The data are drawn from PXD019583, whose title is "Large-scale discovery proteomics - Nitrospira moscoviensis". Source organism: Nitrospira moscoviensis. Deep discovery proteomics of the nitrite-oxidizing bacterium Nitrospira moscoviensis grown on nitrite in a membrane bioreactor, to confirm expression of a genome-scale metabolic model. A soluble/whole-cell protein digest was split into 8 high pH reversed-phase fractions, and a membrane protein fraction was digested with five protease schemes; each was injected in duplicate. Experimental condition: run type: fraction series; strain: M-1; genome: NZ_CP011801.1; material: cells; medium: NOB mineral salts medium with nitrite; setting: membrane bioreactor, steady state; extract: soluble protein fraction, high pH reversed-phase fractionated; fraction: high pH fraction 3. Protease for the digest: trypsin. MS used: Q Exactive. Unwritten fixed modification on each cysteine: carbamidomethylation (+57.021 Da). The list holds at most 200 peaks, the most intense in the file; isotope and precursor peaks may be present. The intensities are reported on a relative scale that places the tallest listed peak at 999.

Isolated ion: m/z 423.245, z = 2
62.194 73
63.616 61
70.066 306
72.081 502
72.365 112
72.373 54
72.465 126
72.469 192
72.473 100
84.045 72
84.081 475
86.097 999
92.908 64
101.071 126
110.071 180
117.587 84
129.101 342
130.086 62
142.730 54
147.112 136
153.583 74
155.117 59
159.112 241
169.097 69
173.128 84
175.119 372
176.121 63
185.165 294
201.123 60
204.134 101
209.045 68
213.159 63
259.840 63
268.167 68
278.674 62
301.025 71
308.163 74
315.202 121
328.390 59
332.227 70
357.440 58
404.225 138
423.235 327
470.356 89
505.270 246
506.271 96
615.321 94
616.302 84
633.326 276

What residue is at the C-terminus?
Arginine, R.

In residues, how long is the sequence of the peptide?
8 amino acid residues.

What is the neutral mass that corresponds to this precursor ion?
Subtract 1.00728 from the m/z and multiply the result by 2: 844.475 Da.

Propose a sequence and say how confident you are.
VLQTSAAR (prob. 98%)

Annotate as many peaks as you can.
72.081 -> imm. V, 84.045 -> imm. Q-NH3, 86.097 -> imm. L/I, 101.071 -> imm. Q, 175.119 -> y1, 176.121 -> y1 iso1, 185.165 -> a2, 213.159 -> b2, 308.163 -> y6-H2O++, 404.225 -> y4, 505.270 -> y5, 506.271 -> y5 iso1, 615.321 -> y6-H2O, 616.302 -> y6-NH3, 633.326 -> y6

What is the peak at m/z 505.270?
The peak at m/z 505.270 is y5: the last 5 residues (TSAAR), charge 1+.